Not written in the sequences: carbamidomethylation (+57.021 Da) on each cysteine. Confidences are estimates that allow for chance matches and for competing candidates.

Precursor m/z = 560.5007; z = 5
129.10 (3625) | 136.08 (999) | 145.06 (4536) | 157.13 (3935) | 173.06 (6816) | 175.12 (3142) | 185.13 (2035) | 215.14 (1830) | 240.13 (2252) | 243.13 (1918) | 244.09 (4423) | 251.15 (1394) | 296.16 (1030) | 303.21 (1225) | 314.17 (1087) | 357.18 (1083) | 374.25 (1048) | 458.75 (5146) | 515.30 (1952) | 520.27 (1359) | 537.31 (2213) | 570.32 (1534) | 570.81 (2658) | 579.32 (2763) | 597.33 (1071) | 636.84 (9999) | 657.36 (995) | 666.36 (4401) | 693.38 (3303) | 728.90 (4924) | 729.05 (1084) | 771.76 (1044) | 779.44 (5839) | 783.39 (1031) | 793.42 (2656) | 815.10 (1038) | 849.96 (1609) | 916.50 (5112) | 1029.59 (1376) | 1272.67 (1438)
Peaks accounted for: 136.08 imm Y; 145.06 a(1); 157.13 internal AL-CO; 173.06 b(1); 175.12 y(1); 185.13 internal AL; 215.14 internal LE-CO; 243.13 internal LE; 244.09 b(2); 251.15 internal LH; 296.16 internal ALE-H2O; 303.21 y(2); 314.17 internal ALE; 357.18 b(3); 374.25 y(3); 458.75 y(7) 2+; 515.30 y(8) 2+; 537.31 y(4); 570.32 y(9)-H2O 2+; 570.81 y(9)-NH3 2+; 579.32 y(9) 2+; 636.84 y(10) 2+; 666.36 y(5); 693.38 y(11) 2+; 728.90 y(12) 2+; 729.05 y(18) 3+; 771.76 y(19) 3+; 779.44 y(6); 793.42 y(13) 2+; 849.96 y(14) 2+; 916.50 y(7); 1029.59 y(8); 1272.67 y(10)
Peptide call: [+43.0058]-EALEKTEKQLEAIDQLHLEYAKR
ID confidence: 99%
Modifications: carbamylation on the N-terminus
Formula: C122H200N34O41
Calculated monoisotopic mass: 2797.4610 Da
Precursor mass error: +2.2 ppm
Share of listed intensity explained: 89%
Bond coverage: 19 of 22
Protein match: Alpha-actinin-4 (ACTN4, O43707)
Position in protein: 514-536
Species: Homo sapiens

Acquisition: The sample is from Homo sapiens. Sample conditions: clinical group: histologically normal; time: adult; material: natural killer cells; extract: basic reversed-phase peptide fractionation; method: basic reversed-phase fractionation, LTQ Orbitrap Elite; fraction: 12. Digestion protease: trypsin. Fragmentation type: HCD.